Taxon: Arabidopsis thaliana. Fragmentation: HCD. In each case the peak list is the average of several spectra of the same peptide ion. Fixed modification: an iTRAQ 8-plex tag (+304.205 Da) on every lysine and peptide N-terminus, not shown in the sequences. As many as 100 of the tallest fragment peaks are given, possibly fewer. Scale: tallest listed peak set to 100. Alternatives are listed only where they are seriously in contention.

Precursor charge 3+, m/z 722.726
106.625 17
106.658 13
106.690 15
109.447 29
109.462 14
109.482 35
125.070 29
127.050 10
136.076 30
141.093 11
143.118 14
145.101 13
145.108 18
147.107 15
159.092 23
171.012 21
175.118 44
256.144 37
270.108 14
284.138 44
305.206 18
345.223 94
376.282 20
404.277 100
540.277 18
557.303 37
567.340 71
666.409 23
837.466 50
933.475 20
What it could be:
- VYVGNLPWFTQPDGLR: 0.99
Elemental formula: C95[13C]7H152N25[15N]O26
Bond coverage: 8 of 15
Stretches of unproven order: G4-N5, L6-W8, F9-Q11, P12-D13, G14-L15
Matched peaks: 136.076 immonium Y, 159.092 immonium W, 175.118 y(1), 256.144 int. PW-CO, 270.108 int. PDG, 284.138 int. PW, 305.206 whole tag, 345.223 y(3), 376.282 a(1), 404.277 b(1), 540.277 y(5)-NH3, 557.303 y(5), 567.340 b(2), 666.409 b(3), 837.466 b(5), 933.475 y(8)